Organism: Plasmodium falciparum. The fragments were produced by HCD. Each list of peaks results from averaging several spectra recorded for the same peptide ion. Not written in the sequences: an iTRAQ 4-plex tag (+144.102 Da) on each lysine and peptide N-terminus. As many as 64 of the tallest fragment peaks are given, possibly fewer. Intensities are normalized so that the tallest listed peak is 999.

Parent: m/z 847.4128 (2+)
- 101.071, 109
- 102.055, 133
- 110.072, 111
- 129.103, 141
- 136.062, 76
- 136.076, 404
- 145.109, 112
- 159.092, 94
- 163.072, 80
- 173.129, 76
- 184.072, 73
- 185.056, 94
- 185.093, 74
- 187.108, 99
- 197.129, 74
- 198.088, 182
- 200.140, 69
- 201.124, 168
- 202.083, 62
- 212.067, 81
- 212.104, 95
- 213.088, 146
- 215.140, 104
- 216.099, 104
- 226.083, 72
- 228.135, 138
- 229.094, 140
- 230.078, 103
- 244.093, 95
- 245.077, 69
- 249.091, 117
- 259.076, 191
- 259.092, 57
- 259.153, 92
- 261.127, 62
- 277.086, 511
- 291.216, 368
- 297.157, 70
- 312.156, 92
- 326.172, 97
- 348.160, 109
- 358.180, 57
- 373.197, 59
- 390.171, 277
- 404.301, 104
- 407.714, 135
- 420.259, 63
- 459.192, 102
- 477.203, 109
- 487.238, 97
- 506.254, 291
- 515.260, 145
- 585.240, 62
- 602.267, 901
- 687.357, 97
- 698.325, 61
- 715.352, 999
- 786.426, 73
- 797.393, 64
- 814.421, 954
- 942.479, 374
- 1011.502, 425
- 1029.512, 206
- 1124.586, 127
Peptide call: NNNDLVQSIM[Oxidation]ELSG
Assignment confidence: very high
Monoisotopic mass: 1692.8110 Da; Backbone bonds with an ion: 9 of 13; Order not shown by the fragments: I9-L12, S13-G14
Peaks accounted for:
715.352 b5+
814.421 b6+
602.267 b4+
277.086 int. M[Oxidation]E
1011.502 b8-H2O+
942.479 b7+
390.171 int. IM[Oxidation]E
1029.512 b8+
259.076 int. M[Oxidation]E-H2O
198.088 int. QS-H2O
201.124 int. SI
229.094 int. NN
228.135 int. VQ
102.055 Imm-E
1124.586 b9-H2O+
249.091 int. M[Oxidation]E-CO
145.109 cleaved tag
348.160 int. SIM[Oxidation]
477.203 int. SIM[Oxidation]E
101.071 Imm-Q
216.099 int. QS
230.078 int. ND
487.238 b3+
687.357 a5+
259.153 b1+
163.072 y2+
173.129 int. SI-CO
786.426 a6+
200.140 int. VQ-CO
797.393 b6-NH3+
585.240 b4-NH3+
202.083 int. ND-CO
261.127 int. IM[Oxidation]
698.325 b5-NH3+
373.197 b2+